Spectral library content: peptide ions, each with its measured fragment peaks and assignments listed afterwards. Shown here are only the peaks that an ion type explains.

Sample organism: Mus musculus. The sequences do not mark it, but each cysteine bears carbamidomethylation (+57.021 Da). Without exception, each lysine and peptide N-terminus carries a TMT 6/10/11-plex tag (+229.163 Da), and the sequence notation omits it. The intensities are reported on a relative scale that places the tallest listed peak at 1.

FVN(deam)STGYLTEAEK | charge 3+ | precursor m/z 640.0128
120.081:0.60 "imm F"
136.076:0.76 "imm Y"
230.171:1.00 "tag ion"
376.277:0.53 "y(1)"
377.240:0.09 "b(1)"
476.309:0.10 "b(2)"
487.309:0.07 "y(2)-H2O"
505.320:0.24 "y(2)"
576.358:0.30 "y(3)"
591.336:0.25 "b(3)"
661.337:0.11 "b(4)-NH3"
678.368:0.09 "b(4)"
688.374:0.11 "y(4)-NH3"
705.406:0.12 "y(4)"
779.416:0.12 "b(5)"
806.449:0.17 "y(5)"
818.429:0.07 "b(6)-H2O"
836.438:0.58 "b(6)"
971.507:0.17 "a(7)"
999.502:0.20 "b(7)"
1094.581:0.09 "b(8)-H2O"
Confidence in the match: very strong

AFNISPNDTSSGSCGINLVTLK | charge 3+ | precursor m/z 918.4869
133.043:0.07 "imm C(cam)"
143.118:0.03 "int(GI-CO)"
145.061:0.02 "int(SG)"
171.113:0.03 "int(GI)"
183.113:0.02 "int(IS-H2O)"
185.092:0.02 "int(SP)"
200.140:0.10 "int(NI-CO)"
201.124:0.02 "int(IS)"
218.060:0.07 "int(CG)"
228.135:0.13 "int(NI)"
230.171:0.36 "tag ion"
248.070:0.04 "int(SC)"
273.213:0.06 "a(1)"
285.156:0.05 "int(GIN)"
287.081:0.03 "int(GSC-H2O)"
301.208:0.15 "b(1)"
305.092:0.04 "int(GSC)"
327.203:0.03 "int(NLV)"
331.144:0.06 "int(CGI)"
362.114:0.04 "int(GSCG)"
376.277:0.66 "y(1)"
398.240:0.03 "int(GINL)"
420.281:0.04 "a(2)"
445.188:0.03 "int(CGIN)"
448.277:0.18 "b(2)"
489.361:0.32 "y(2)"
534.325:0.08 "a(3)"
562.320:0.67 "b(3)"
572.397:0.03 "y(3)-H2O"
590.409:0.77 "y(3)"
647.409:0.27 "a(4)"
671.466:0.03 "y(4)-H2O"
675.404:0.60 "b(4)"
689.478:0.52 "y(4)"
734.442:0.10 "a(5)"
744.426:0.12 "b(5)-H2O"
745.411:0.02 "b(5)-NH3"
762.437:1.00 "b(5)"
802.562:0.15 "y(5)"
899.579:0.04 "y(6)-NH3"
916.605:0.27 "y(6)"
1029.688:0.02 "y(7)"
1086.712:0.05 "y(8)"
1172.577:0.03 "b(9)-NH3"
1246.742:0.02 "y(9)"
1259.615:0.04 "b(10)-NH3"
1346.646:0.03 "b(11)-NH3"
1490.695:0.03 "b(13)-NH3"
Confidence in the match: strong

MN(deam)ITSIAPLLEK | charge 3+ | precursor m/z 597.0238
141.103:0.04 "int(AP-CO)"
169.098:0.09 "int(AP)"
173.129:0.05 "int(SI-CO)"
183.150:0.59 "int(PL-CO)"
197.129:0.02 "int(IT-H2O)"
199.181:0.05 "int(LL-CO)"
201.124:0.03 "int(SI)"
211.145:0.33 "int(PL)"
215.139:0.03 "int(IT)"
227.176:0.02 "int(LL)"
230.171:0.45 "tag ion"
243.134:0.02 "int(LE)"
282.182:0.03 "int(IAP)"
324.229:0.05 "int(PLL)"
333.216:0.04 "a(1)"
361.211:0.10 "b(1)"
376.276:0.70 "y(1)"
414.774:0.06 "y(5)²⁺"
453.272:0.02 "int(PLLE)"
476.239:0.81 "b(2)"
487.308:0.11 "y(2)-H2O"
505.319:0.92 "y(2)"
561.328:0.05 "a(3)"
589.323:0.39 "b(3)"
600.393:0.02 "y(3)-H2O"
618.404:0.97 "y(3)"
662.377:0.03 "a(4)"
672.361:0.23 "b(4)-H2O"
690.371:0.38 "b(4)"
731.488:0.38 "y(4)"
749.408:0.20 "a(5)"
759.393:0.91 "b(5)-H2O"
777.403:1.00 "b(5)"
828.541:0.60 "y(5)"
862.493:0.14 "a(6)"
872.477:0.20 "b(6)-H2O"
890.488:0.24 "b(6)"
899.579:0.05 "y(6)"
933.530:0.02 "a(7)"
943.513:0.02 "b(7)-H2O"
961.525:0.29 "b(7)"
Confidence in the match: very strong

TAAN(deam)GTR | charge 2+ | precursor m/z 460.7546
112.087:0.13 "imm R-NH3"
141.066:0.02 "int(GT-H2O)"
157.109:0.03 "y(1)-H2O"
158.093:0.30 "y(1)-NH3"
159.077:0.06 "int(GT)"
175.120:0.63 "y(1)"
230.171:0.36 "tag ion"
258.109:0.02 "int(AAN(deam))"
259.141:0.06 "y(2)-NH3"
276.168:0.02 "y(2)"
303.224:0.07 "a(1)"
315.178:0.05 "y(3)-H2O"
316.162:0.09 "y(3)-NH3"
331.219:0.16 "b(1)"
333.189:1.00 "y(3)"
374.261:0.05 "a(2)"
402.256:0.21 "b(2)"
431.190:0.05 "y(4)-NH3"
445.298:0.05 "a(3)"
448.217:0.03 "y(4)"
451.750:0.02 "precursor-H2O²⁺"
473.293:0.22 "b(3)"
502.227:0.03 "y(5)-NH3"
519.254:0.04 "y(5)"
588.321:0.52 "b(4)"
590.291:0.10 "y(6)"
645.343:0.22 "b(5)"
718.395:0.06 "a(6)"
746.391:0.03 "b(6)"
Confidence in the match: very strong

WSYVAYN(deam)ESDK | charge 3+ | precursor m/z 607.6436
136.076:1.00 "imm Y"
143.118:0.01 "int(VA-CO)"
171.113:0.01 "int(VA)"
199.072:0.04 "int(ES-H2O)"
207.113:0.14 "int(AY-CO)"
217.083:0.09 "int(ES)"
227.067:0.02 "int(N(deam)E-H2O)"
230.171:0.49 "tag ion"
233.093:0.04 "int(SY-H2O)"
235.108:0.06 "int(AY)"
245.077:0.10 "int(N(deam)E)"
251.103:0.06 "int(SY)"
279.098:0.15 "int(YN(deam))"
314.099:0.02 "int(N(deam)ES-H2O)"
332.110:0.01 "int(N(deam)ES)"
350.135:0.04 "int(AYN(deam))"
376.277:0.60 "y(1)"
388.256:0.05 "a(1)"
408.141:0.01 "int(YN(deam)E)"
416.251:0.16 "b(1)"
473.294:0.02 "y(2)-H2O"
475.287:0.05 "a(2)"
485.272:0.07 "b(2)-H2O"
491.304:0.31 "y(2)"
503.283:0.43 "b(2)"
560.326:0.02 "y(3)-H2O"
578.336:0.47 "y(3)"
638.352:0.24 "a(3)"
648.336:0.15 "b(3)-H2O"
666.347:0.89 "b(3)"
689.369:0.09 "y(4)-H2O"
707.379:0.20 "y(4)"
737.421:0.15 "a(4)"
765.415:0.66 "b(4)"
804.396:0.03 "y(5)-H2O"
808.458:0.05 "a(5)"
822.407:0.22 "y(5)"
836.453:0.41 "b(5)"
967.456:0.01 "y(6)-H2O"
971.520:0.01 "a(6)"
985.470:0.05 "y(6)"
999.520:0.01 "b(6)"
1056.507:0.02 "y(7)"
1114.543:0.05 "b(7)"
Confidence in the match: very strong